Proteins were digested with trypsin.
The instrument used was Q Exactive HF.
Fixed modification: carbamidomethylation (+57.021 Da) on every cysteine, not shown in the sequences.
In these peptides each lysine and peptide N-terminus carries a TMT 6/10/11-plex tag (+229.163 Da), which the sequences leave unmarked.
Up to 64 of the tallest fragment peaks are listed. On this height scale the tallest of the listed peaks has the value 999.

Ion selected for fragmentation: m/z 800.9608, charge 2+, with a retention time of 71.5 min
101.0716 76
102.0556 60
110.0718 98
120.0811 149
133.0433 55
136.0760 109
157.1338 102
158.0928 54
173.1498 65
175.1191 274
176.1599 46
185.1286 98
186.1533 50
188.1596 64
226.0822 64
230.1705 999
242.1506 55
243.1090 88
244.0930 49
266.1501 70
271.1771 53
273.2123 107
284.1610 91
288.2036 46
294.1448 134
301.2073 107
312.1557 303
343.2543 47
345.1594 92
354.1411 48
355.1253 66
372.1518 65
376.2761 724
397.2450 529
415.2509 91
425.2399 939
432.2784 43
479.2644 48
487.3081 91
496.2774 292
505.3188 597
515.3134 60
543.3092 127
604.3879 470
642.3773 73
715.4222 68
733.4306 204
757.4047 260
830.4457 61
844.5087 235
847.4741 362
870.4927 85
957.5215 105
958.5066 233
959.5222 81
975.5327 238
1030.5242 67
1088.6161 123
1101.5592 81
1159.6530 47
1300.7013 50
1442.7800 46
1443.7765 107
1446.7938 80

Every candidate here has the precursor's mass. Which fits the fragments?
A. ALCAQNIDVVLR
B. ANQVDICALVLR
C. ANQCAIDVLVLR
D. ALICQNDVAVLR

B

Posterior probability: 0.99
What each peak is: 175.1191 (y1 +R), 288.2036 (y2 +L), 844.5087 (y7), 1300.7013 (y11), 301.2073 (b1 +A), 415.2509 (b2 +N), 543.3092 (b3 +Q), 642.3773 (b4 +V), 757.4047 (b5 +D), 870.4927 (b6 +I), 1030.5242 (b7 +C), 1101.5592 (b8 +A), 158.0928 (y1-NH3), 271.1771 (y2-NH3), 273.2123 (a1), 515.3134 (a3), 345.1594 (int ICA), 101.0716 (Q immonium), 133.0433 (C(cam) immonium), 230.1705 (cleaved tag)